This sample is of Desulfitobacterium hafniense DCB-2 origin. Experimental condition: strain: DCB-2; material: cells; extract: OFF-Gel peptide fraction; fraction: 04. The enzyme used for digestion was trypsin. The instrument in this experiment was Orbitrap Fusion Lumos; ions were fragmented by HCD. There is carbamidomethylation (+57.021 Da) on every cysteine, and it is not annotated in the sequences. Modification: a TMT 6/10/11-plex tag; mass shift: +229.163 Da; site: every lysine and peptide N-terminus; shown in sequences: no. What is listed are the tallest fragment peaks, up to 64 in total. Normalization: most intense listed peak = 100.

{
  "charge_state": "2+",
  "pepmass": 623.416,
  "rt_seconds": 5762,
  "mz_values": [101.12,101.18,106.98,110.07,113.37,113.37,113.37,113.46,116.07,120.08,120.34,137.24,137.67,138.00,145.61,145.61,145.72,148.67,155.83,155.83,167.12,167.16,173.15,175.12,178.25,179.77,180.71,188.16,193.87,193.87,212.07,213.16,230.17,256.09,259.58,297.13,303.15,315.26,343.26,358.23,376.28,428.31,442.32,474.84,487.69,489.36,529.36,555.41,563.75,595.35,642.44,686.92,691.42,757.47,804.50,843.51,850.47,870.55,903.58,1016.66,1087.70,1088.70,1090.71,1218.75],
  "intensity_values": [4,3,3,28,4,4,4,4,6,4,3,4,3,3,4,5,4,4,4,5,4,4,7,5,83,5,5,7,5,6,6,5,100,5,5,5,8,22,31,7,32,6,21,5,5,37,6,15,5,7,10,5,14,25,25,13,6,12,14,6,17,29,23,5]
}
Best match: IVLSDLK
Match confidence: high, 99%
PTMs: only the fixed ones
What each peak is:
376.28: y1+
489.36: y2+
691.42: y4+
804.50: y5+
903.58: y6+
343.26: b1+
442.32: b2+
555.41: b3+
642.44: b4+
757.47: b5+
870.55: b6+
315.26: a1+
230.17: intact tag